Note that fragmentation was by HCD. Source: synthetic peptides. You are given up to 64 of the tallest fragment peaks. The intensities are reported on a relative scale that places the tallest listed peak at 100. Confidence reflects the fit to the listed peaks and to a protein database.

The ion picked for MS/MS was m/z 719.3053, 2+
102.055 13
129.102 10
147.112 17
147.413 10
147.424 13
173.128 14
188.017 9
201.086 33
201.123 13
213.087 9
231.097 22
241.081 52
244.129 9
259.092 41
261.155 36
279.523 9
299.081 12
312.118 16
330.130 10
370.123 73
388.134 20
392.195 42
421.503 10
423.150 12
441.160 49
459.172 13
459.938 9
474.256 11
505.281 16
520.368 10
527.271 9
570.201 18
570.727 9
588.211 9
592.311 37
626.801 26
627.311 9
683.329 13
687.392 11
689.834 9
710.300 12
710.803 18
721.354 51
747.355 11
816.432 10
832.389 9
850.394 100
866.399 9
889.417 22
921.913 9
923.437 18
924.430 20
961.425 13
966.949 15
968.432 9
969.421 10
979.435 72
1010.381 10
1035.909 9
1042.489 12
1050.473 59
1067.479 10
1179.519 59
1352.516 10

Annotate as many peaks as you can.
147.112 -> y1+ +K | 261.155 -> y2+ +N | 392.195 -> y3+ +M | 505.281 -> y4+ +L | 592.311 -> y5+ +S | 721.354 -> y6+ +E | 850.394 -> y7+ +E | 979.435 -> y8+ +E | 1050.473 -> y9+ +A | 1179.519 -> y10+ +E | 259.092 -> b2+ +EE | 388.134 -> b3+ +E | 459.172 -> b4+ +A | 588.211 -> b5+ +E | 129.102 -> y1-H2O+ | 244.129 -> y2-NH3+ | 832.389 -> y7-H2O+ | 961.425 -> y8-H2O+ | 241.081 -> b2-H2O+ | 370.123 -> b3-H2O+ | 441.160 -> b4-H2O+ | 570.201 -> b5-H2O+ | 102.055 -> a1+ | 231.097 -> a2+ | 710.300 -> precursor-H2O++ | 173.128 -> int(SL-CO) | 201.086 -> int(EA) | 201.123 -> int(SL) | 312.118 -> int(EEA-H2O) | 330.130 -> int(EEA) | 710.803 -> precursor-H2O++ 13C

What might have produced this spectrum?
* EEEAEEESLMNK (99%)